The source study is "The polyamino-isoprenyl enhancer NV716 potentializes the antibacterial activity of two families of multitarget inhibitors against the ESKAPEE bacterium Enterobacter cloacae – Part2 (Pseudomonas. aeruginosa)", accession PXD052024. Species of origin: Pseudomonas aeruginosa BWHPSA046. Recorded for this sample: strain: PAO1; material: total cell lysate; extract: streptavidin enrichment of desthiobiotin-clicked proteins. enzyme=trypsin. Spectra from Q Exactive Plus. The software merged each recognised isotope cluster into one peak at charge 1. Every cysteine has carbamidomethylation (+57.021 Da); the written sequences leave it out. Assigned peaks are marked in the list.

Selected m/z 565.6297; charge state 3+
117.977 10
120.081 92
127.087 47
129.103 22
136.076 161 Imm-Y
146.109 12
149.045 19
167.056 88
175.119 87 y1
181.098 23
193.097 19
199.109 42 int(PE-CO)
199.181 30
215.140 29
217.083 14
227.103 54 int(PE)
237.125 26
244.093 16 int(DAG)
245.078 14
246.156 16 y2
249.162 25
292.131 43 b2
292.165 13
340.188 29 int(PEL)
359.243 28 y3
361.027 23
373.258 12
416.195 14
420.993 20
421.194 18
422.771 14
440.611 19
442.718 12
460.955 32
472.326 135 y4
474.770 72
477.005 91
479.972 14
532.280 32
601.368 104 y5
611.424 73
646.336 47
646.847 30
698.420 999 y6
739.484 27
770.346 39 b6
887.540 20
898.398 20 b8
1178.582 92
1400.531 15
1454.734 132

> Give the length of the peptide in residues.
Its length is 15 residues.

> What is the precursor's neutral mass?
The calculation (m/z − 1.00728) × 3 returns 1693.867 Da.

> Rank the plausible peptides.
YQTYVDAGVPELLAR - 0.99

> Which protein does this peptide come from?
NAD-specific glutamate dehydrogenase (gdhB, Q9HZE0), residues 1459 to 1473.